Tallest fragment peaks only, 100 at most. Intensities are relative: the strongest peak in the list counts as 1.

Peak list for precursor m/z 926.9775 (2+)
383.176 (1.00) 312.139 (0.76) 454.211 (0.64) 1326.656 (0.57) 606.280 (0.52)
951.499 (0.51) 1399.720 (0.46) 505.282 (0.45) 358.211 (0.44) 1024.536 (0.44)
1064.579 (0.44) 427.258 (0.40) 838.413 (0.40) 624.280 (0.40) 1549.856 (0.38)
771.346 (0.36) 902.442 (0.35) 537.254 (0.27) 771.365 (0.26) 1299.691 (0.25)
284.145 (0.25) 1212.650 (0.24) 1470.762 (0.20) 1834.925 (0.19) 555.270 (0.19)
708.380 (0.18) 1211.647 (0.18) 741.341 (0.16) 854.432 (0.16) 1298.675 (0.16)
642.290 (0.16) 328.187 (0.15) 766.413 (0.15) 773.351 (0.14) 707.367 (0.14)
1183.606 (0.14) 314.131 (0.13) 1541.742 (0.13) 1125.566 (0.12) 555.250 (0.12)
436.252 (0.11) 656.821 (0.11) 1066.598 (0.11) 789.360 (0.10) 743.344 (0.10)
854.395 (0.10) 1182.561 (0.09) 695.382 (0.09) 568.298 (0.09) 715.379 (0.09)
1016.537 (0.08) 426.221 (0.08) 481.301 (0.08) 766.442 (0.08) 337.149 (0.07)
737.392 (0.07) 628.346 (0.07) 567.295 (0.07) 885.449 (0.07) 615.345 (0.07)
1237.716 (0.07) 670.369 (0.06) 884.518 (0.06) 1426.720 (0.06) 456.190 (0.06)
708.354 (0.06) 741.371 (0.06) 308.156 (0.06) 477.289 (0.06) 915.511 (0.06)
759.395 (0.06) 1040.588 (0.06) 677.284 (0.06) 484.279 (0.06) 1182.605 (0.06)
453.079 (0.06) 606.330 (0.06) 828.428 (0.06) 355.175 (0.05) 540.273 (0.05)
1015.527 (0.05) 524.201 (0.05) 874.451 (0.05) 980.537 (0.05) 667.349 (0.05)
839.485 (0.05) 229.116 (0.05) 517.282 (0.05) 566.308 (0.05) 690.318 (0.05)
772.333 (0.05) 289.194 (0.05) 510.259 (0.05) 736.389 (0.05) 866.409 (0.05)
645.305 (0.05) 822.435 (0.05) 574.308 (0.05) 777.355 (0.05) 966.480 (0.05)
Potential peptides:
1. WILHNC[Propionamide]IIYNGGNHK (low)
Observed mass: 1851.940 Da
Assigned peaks: y7 = 789.36, y8 = 902.44, y9 = 1015.53, b6 = 838.41, b7 = 951.50, b8 = 1064.58, y7-NH3 = 772.33
Probable second peptide in the scan: VVLDVGSGTGILC[Propionamide]MFAAK [z=2] - b4 = 427.26, y5 = 567.30, y6 = 741.34, y7 = 854.43, y9 = 1024.54, y11 = 1182.61, y13 = 1326.66

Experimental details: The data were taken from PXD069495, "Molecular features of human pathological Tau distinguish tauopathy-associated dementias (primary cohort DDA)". The sample originates from Homo sapiens. The sample: material: cerebral cortex; clinical group: Alzheimer disease; extract: sarkosyl-insoluble fraction. Proteolysis: trypsin. Instrument: timsTOF Pro.